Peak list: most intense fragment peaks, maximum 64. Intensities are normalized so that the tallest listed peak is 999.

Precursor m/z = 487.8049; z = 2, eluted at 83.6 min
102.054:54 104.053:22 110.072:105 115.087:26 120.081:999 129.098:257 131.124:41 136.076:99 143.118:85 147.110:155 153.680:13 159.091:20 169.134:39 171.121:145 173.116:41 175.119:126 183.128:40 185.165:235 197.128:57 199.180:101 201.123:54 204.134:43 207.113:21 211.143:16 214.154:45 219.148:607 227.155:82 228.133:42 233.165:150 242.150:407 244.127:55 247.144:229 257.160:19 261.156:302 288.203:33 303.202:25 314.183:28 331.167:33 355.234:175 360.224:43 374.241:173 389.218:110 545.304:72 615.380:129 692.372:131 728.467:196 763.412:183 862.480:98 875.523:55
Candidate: VFIQIINK (prob. 0.99)
Modified residues: none
Formula: C47H79N11O11
Share of listed intensity explained: 60%
Backbone bonds with an ion: 6 of 7
Annotation:
immonium F 120.081
a2 219.148
internal-IQ 242.150
y2 261.156
b2 247.144
y6 728.467
internal-IQI 355.234
y3 374.241
y1 147.110
y5 615.380
internal-FIQ 389.218
y7 875.523
y2-17 244.127
internal-IQ-28 214.154
b3 360.224
internal-IN 228.133

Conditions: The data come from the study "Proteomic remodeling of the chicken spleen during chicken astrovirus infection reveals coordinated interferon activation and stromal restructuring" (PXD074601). Species of origin: Gallus gallus. Sample details: strain: specific-pathogen-free White Leghorn; material: spleen; time: 4 days post-infection. Digested with trypsin. Instrument used: Q Exactive.